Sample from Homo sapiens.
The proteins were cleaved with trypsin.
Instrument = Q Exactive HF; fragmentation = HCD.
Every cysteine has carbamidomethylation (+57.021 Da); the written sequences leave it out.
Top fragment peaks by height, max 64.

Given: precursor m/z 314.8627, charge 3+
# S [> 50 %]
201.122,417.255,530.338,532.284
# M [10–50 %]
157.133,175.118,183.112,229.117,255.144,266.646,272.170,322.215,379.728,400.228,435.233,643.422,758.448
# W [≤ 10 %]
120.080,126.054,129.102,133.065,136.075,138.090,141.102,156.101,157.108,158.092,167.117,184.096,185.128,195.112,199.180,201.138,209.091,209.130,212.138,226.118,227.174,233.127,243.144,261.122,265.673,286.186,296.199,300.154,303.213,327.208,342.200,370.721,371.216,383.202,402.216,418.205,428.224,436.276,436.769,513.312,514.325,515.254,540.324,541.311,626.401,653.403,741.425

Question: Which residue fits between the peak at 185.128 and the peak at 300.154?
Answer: That is a gap of 115.026, so it matches aspartate (D) (residue mass 115.027).

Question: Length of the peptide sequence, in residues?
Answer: The peptide is 8 residues long.

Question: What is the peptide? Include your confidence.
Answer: ALDLINKR [99%]

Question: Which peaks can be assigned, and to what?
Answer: 530.338 [y4], 201.122 [int(LD-CO)], 417.255 [y3], 157.133 [a2], 175.118 [y1], 758.448 [y6], 229.117 [int(LD)], 643.422 [y5], 379.728 [y6++], 322.215 [y5++], 400.228 [y3-NH3], 303.213 [y2], 265.673 [y4++], 199.180 [int(LI-CO)], 513.312 [y4-NH3], 185.128 [b2], 342.200 [int(LDL)], 286.186 [y2-NH3], 371.216 [y6-NH3++], 300.154 [b3], 158.092 [y1-NH3], 243.144 [int(NK)], 741.425 [y6-NH3], 370.721 [y6-H2O++], 626.401 [y5-NH3], 227.174 [int(LI)], 157.108 [y1-H2O], 209.130 [y3++], 167.117 [b2-H2O]

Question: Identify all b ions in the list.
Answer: b2 and b3.

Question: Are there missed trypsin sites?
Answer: 1 found, after K7.

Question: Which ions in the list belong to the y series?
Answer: y1, y2, y3, y4, y5 and y6.